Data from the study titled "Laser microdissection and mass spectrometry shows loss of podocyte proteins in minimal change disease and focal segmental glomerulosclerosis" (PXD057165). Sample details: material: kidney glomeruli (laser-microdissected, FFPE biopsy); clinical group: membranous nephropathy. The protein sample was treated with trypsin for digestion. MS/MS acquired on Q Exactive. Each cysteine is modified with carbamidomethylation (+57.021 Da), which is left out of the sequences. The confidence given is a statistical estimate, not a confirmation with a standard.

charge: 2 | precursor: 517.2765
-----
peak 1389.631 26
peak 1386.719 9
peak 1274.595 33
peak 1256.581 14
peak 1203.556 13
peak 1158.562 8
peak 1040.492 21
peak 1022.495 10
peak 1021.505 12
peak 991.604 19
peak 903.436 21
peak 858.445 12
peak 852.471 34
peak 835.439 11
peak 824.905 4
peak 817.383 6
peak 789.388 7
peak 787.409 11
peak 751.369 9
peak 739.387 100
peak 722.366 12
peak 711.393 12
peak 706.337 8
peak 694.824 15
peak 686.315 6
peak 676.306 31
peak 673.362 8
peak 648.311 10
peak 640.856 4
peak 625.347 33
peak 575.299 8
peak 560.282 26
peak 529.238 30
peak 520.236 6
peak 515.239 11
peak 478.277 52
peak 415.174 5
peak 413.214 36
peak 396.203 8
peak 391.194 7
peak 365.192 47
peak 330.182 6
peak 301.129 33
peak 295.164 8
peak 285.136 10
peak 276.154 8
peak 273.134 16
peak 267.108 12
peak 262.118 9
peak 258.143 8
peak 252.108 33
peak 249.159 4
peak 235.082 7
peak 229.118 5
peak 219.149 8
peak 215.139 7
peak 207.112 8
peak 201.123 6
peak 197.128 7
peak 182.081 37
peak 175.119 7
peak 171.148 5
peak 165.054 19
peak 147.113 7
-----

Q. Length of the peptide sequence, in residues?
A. A total of 8 residues.

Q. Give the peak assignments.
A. 182.081 (y1 +Y), 295.164 (y2 +L), 252.108 (b2 +NH), 365.192 (b3 +L), 478.277 (b4 +I), 625.347 (b5 +F), 739.387 (b6 +N), 852.471 (b7 +L), 391.194 (y3-H2O), 235.082 (b2-NH3), 722.366 (b6-NH3), 835.439 (b7-NH3), 711.393 (a6)

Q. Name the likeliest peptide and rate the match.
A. NHLIFNLY (99%)

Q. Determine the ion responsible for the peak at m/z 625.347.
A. At m/z 625.347 the ion is b5, which denotes the first 5 residues (NHLIF), charge 1+.

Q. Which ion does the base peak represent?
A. What appears at m/z 739.387 is b6, namely the first 6 residues (NHLIFN), charge 1+.

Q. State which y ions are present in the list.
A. y1 and y2.